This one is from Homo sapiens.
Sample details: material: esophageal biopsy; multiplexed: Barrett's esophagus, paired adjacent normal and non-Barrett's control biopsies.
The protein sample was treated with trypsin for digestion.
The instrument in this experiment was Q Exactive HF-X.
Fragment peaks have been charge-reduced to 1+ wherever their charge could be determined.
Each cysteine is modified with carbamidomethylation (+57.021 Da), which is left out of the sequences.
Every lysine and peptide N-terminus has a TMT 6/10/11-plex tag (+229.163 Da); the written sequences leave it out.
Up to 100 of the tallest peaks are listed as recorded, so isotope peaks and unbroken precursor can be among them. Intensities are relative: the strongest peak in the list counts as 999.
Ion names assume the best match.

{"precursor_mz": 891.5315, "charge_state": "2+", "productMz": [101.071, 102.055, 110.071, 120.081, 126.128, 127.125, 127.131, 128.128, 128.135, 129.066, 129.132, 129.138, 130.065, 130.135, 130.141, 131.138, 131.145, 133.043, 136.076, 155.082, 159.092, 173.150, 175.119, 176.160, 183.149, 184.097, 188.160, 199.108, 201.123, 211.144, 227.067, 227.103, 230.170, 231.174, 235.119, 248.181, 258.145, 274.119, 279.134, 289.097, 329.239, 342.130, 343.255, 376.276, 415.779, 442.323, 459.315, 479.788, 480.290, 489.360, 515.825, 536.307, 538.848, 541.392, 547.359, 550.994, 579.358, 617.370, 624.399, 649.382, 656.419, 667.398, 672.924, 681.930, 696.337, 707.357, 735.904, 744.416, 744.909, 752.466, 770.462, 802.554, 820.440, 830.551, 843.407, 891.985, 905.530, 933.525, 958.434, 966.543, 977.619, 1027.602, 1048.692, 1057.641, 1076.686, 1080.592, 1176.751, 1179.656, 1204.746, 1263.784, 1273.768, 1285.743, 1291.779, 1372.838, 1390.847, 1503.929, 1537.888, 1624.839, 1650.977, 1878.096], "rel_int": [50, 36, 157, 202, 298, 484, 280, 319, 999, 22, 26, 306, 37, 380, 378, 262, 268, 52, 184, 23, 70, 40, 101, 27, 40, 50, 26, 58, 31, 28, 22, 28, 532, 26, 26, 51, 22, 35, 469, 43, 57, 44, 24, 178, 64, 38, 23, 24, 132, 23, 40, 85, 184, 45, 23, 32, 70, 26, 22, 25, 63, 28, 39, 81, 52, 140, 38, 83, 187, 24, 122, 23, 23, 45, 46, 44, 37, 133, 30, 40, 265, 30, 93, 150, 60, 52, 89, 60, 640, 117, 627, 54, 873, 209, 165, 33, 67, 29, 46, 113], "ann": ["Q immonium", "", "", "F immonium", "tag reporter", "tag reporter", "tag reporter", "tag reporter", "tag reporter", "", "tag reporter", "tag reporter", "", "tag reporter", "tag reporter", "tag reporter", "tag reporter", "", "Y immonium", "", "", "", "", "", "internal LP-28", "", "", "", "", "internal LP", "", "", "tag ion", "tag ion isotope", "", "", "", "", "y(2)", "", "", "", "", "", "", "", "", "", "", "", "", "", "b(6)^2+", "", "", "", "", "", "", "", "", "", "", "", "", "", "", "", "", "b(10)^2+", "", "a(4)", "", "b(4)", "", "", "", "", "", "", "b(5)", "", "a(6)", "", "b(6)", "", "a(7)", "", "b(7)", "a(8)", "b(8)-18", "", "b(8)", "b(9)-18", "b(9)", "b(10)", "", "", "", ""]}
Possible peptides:
#1 SKGVFVQSVLPY: almost certain, 99%
Formula: C79[13C]8H138N16[15N]2O21
Error: -0.5 ppm
Explained intensity: 71%
Organism: Homo sapiens
Observed mass: 1781.048 Da
Termini: one end was not made by the enzyme
Stretches of unproven order: S1-V4, P11-Y12